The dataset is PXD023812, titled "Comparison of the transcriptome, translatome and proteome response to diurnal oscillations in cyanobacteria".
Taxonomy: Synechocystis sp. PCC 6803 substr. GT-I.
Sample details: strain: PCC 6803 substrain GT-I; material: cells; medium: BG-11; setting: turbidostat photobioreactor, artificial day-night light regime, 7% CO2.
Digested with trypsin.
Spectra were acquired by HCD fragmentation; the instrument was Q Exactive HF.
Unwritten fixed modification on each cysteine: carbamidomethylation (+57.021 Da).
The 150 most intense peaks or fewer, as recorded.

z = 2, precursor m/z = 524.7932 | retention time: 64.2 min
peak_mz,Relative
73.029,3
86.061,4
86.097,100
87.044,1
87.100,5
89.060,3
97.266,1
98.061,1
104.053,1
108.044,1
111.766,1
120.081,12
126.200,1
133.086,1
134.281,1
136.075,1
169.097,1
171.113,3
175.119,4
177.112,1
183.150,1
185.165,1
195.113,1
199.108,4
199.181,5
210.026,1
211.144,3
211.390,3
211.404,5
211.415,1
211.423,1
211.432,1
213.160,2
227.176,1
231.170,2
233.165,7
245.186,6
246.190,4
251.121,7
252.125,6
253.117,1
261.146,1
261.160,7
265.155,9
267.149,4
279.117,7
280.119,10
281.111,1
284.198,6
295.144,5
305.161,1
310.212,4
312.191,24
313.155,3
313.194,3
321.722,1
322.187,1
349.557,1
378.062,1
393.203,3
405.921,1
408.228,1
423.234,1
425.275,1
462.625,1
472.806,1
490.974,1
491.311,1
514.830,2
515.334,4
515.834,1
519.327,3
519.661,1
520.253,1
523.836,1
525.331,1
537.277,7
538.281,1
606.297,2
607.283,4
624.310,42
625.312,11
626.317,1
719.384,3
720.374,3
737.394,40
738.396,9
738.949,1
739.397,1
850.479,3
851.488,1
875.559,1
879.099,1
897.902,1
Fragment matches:
86.097: L/I immonium
624.310: y5+
737.394: y6+
312.191: b3+
120.081: F immonium
625.312: y5+ isotope
738.396: y6+ isotope
537.277: y4+
284.198: a3+
199.181: int. LL-CO
87.100: L/I immonium isotope
199.108: b2+
175.119: y1+
607.283: y5-NH3+
850.479: y7+
171.113: a2+
313.194: b3+ isotope
719.384: y6-H2O+
720.374: y6-NH3+
606.297: y5-H2O+
423.234: y3+
520.253: y4-NH3+
425.275: b4+
626.317: y5+ 2nd isotope
227.176: int. LL
538.281: y4+ isotope
851.488: y7+ isotope
305.161: y2-NH3+
739.397: y6+ 2nd isotope
322.187: y2+
Plausible peptides:
  [+27.9949]-GLLLSNTFR, 90%
Error: +0.5 ppm | Share of listed intensity explained: 67% | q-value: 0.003 | Protein match: Phycobilisome rod-core linker polypeptide CpcG (cpcG, P73093) | Observed mass: 1047.572 Da